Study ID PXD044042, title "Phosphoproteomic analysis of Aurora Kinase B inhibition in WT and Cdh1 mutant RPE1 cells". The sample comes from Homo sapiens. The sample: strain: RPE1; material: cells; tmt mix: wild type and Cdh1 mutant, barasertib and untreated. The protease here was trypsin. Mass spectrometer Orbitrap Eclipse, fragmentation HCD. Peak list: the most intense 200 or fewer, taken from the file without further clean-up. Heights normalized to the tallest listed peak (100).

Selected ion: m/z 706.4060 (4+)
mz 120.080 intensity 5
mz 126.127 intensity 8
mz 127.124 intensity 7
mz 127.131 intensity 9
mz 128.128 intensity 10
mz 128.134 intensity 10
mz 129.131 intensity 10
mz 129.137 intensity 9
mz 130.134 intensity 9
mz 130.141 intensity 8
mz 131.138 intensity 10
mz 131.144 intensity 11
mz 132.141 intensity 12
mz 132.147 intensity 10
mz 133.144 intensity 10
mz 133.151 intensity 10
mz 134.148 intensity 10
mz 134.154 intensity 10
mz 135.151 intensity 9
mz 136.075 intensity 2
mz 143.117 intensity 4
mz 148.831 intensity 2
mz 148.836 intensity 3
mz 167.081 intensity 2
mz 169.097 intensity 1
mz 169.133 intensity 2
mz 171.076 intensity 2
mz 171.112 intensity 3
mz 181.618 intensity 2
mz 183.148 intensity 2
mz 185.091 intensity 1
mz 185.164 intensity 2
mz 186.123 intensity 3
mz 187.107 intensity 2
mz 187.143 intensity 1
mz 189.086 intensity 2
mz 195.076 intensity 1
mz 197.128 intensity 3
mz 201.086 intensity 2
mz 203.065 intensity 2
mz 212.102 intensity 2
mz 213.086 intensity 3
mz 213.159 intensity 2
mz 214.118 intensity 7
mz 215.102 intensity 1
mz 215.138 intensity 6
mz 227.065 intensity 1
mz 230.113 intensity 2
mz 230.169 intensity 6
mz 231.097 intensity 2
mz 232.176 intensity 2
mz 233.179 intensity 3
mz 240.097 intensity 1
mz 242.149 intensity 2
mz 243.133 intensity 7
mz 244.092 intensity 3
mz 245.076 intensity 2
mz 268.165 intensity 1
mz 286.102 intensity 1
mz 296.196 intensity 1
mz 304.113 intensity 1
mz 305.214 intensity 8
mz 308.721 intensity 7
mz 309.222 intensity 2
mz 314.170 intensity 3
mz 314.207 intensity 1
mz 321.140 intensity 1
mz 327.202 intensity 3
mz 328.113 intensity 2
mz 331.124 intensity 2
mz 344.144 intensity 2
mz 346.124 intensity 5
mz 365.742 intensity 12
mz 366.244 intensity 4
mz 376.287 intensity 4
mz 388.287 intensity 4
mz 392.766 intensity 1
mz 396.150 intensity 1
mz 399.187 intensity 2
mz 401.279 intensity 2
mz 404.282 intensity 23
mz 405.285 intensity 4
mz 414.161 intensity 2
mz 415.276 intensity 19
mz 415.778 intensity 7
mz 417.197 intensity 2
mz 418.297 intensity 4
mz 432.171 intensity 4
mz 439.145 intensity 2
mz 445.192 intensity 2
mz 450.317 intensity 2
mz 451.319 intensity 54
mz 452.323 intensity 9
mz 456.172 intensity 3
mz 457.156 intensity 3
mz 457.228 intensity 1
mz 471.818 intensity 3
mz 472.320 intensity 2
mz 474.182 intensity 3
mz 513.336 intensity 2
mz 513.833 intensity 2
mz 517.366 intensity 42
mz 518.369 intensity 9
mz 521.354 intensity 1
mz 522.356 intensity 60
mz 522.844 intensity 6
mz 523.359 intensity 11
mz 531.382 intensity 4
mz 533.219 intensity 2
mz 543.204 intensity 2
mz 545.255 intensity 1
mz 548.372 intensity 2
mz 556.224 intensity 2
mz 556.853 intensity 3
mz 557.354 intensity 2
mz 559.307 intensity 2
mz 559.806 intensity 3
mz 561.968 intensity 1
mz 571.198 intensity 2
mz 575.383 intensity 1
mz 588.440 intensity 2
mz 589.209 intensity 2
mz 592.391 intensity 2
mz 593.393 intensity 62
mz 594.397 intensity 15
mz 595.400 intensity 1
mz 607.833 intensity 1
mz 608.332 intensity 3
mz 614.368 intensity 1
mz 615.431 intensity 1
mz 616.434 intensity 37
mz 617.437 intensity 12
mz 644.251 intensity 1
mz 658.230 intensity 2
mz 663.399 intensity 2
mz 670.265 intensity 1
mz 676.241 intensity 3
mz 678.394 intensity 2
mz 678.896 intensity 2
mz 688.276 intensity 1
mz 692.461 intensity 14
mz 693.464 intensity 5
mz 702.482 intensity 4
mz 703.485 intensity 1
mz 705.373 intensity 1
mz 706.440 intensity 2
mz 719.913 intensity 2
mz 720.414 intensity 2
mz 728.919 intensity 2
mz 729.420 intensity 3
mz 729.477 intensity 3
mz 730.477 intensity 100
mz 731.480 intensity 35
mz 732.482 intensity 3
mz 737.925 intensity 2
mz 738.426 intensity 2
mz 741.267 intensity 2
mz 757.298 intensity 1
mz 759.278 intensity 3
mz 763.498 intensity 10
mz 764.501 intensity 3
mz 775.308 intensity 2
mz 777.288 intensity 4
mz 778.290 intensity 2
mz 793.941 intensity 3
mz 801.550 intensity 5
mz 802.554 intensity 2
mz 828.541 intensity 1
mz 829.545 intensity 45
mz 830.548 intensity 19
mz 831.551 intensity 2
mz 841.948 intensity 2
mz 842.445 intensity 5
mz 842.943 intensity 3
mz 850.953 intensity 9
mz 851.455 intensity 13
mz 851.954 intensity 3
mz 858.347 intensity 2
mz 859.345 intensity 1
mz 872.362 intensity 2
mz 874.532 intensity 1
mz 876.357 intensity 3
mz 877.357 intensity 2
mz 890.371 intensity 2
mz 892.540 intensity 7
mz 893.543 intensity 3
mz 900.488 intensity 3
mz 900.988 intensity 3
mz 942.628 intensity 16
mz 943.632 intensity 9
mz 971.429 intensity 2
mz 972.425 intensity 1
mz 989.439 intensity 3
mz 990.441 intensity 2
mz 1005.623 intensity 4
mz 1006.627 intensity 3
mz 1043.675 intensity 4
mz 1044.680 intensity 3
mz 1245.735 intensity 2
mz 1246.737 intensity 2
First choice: (+304.21)-VLVNVLTSDQTEDVLEAVAAK(+304.21) (prob. 99%)
Modified residues: a TMTpro tag on the N-terminus and a TMTpro tag on K21; Theoretical neutral mass: 2821.5934 Da; Mass error: +0.5 ppm; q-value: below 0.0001; Precursor neutral mass: 2821.595 Da; Residues the ladder does not order: S8-D9, Q10-V14
Peak assignments: 451.32 = y1; 522.36 = y2; 593.39 = y3; 692.46 = y4; 763.50 = y5; 892.54 = y6; 1005.62 = y7; 404.28 = b1; 517.37 = b2; 616.43 = b3; 730.48 = b4; 829.55 = b5; 942.63 = b6; 1043.68 = b7; 1245.74 = b9; 575.38 = y3-H2O; 874.53 = y6-H2O; 376.29 = a1; 588.44 = a3; 702.48 = a4; 801.55 = a5; 143.12 = internal-AV-CO; 171.08 = internal-TS-H2O; 171.11 = internal-AV; 185.16 = internal-LV-CO; 186.12 = internal-VN-CO; 187.11 = internal-DV-CO; 187.14 = internal-LT-CO; 189.09 = internal-TS; 197.13 = internal-LT-H2O; 201.09 = internal-EA; 203.07 = internal-SD; 212.10 = internal-QT-H2O; 213.09 = internal-TE-H2O; 213.16 = internal-LV; 214.12 = internal-VN; 215.10 = internal-DV; 215.14 = internal-LT; 227.07 = internal-ED-H2O; 230.11 = internal-QT; 231.10 = internal-TE; 242.15 = internal-AVA; 243.13 = internal-LE; 244.09 = internal-DQ; 245.08 = internal-ED; 286.10 = internal-TSD-H2O; 296.20 = internal-VLT-H2O; 304.11 = internal-TSD; 314.17 = internal-LEA; 314.21 = internal-VLT; 327.20 = internal-LVN; 328.11 = internal-TED-H2O; 331.12 = internal-SDQ; 344.14 = internal-EDV; 346.12 = internal-TED; 417.20 = internal-LTSD; 432.17 = internal-TSDQ; 445.19 = internal-TEDV; 457.23 = internal-EDVL; 474.18 = internal-DQTE; 305.21 = whole tag; 126.13 = reporter; 127.12 = reporter; 127.13 = reporter; 128.13 = reporter; 128.13 = reporter; 129.13 = reporter; 129.14 = reporter; 130.13 = reporter; 130.14 = reporter; 131.14 = reporter; 131.14 = reporter; 132.14 = reporter; 132.15 = reporter; 133.14 = reporter; 133.15 = reporter; 134.15 = reporter; 134.15 = reporter; 135.15 = reporter; 405.29 = b1 13C; 452.32 = y1 13C; 518.37 = b2 13C; 523.36 = y2 13C; 594.40 = y3 13C; 595.40 = y3 13C2; 617.44 = b3 13C; 693.46 = y4 13C; 703.49 = a4 13C; 731.48 = b4 13C; 732.48 = b4 13C2; 764.50 = y5 13C; 802.55 = a5 13C; 830.55 = b5 13C; 831.55 = b5 13C2; 893.54 = y6 13C; 943.63 = b6 13C; 1006.63 = y7 13C; 1044.68 = b7 13C; 1246.74 = b9 13C